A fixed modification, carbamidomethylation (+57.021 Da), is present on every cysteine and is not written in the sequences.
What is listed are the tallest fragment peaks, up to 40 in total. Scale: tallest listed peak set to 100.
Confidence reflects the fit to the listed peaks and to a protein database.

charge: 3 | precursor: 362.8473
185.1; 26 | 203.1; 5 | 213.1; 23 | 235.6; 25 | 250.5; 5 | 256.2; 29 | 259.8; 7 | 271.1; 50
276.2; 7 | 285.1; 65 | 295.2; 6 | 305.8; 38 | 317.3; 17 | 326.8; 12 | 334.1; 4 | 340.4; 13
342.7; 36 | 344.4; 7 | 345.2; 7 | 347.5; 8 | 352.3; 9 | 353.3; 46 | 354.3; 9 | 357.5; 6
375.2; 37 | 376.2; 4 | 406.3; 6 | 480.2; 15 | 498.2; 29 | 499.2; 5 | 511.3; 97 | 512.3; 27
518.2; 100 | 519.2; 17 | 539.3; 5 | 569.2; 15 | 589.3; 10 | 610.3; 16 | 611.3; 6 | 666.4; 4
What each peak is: 276.2 -> y2 +EK; 375.2 -> y3 +V; 518.2 -> y4 +E[Methyl]; 259.8 -> y4^2+; 589.3 -> y5 +A; 295.2 -> y5^2+; 498.2 -> b4; 569.2 -> b5 +A; 285.1 -> b5^2+; 406.3 -> b7^2+ +E[Methyl]V; 376.2 -> y3 isotope; 499.2 -> b4 isotope; 519.2 -> y4 isotope
First choice: SHCIAE[Methyl]VEK [90%]
Monoisotopic mass: 1085.5175 Da
Mass error: +2.3 ppm
Protein match: Albumin (ALB, P02769)
Protein positions: 310-318
Taxon: Bos taurus
Observed mass: 1085.520 Da

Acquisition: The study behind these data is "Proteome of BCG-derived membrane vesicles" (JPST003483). The specimen is from Mycobacterium tuberculosis variant bovis BCG. Sample conditions: strain: BCG; material: membrane vesicles; extract: SDS-PAGE in-gel tryptic digest. The sample was digested using trypsin. MS used: LTQ Orbitrap Velos Pro. Fragment masses are of low resolution, good to about 0.5 m/z.